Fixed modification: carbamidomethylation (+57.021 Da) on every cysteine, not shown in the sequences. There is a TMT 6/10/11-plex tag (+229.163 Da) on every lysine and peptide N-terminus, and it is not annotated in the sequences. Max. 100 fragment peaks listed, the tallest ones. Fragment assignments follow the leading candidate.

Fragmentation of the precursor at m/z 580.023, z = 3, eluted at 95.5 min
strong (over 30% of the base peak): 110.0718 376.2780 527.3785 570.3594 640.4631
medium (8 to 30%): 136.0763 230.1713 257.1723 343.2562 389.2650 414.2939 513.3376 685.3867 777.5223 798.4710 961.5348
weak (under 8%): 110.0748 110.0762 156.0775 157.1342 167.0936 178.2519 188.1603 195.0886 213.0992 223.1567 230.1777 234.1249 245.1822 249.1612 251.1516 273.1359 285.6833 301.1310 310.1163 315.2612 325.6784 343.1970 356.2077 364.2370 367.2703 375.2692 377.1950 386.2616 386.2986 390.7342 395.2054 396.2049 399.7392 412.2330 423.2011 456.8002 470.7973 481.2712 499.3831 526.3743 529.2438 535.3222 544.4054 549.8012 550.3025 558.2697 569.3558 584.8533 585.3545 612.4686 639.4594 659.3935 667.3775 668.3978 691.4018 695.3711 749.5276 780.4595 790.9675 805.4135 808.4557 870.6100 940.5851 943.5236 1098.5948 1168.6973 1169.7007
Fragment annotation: 376.28 -> y1, 513.34 -> y2, 257.17 -> y2(2+), 570.36 -> y3, 285.68 -> y3(2+), 685.39 -> y4, 343.20 -> y4(2+), 798.47 -> y5, 399.74 -> y5(2+), 961.53 -> y6, 481.27 -> y6(2+), 1098.59 -> y7, 549.80 -> y7(2+), 343.26 -> b1, 414.29 -> b2, 527.38 -> b3, 640.46 -> b4, 777.52 -> b5, 389.27 -> b5(2+), 940.59 -> b6, 470.80 -> b6(2+), 1168.70 -> b8, 584.85 -> b8(2+), 667.38 -> y4-H2O, 780.46 -> y5-H2O, 390.73 -> y5-H2O(2+), 943.52 -> y6-H2O, 315.26 -> a1, 386.30 -> a2, 499.38 -> a3, 612.47 -> a4, 749.53 -> a5, 167.09 -> int. GH-CO, 195.09 -> int. GH, 223.16 -> int. LH-CO, 251.15 -> int. LH, 273.14 -> int. HY-CO, 301.13 -> int. HY, 310.12 -> int. DGH, 364.24 -> int. LLH, 423.20 -> int. LDGH, 529.24 -> int. HYLD, 110.07 -> imm H, 136.08 -> imm Y, 230.17 -> whole tag, 550.30 -> y7(2+) M+1, 585.35 -> b8(2+) M+1
Likeliest peptide: IALLHYLDGHK - 99%
Modifications: only the fixed ones
Formula: C76[13C]8H134N18[15N]2O19
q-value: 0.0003
From protein: Large ribosomal subunit protein uL2 (rplB, B8G1W9)
Taxon: Desulfitobacterium hafniense
Measured neutral mass: 1737.047 Da
Order not fixed by the main ion series: none

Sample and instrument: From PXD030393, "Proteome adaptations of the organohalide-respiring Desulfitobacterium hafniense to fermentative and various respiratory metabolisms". Taxonomy: Desulfitobacterium hafniense DCB-2. Sample conditions: strain: DCB-2; material: cells; extract: OFF-Gel peptide fraction; fraction: 10. Digestion: trypsin. Instrument: Orbitrap Fusion Lumos; fragmentation: HCD.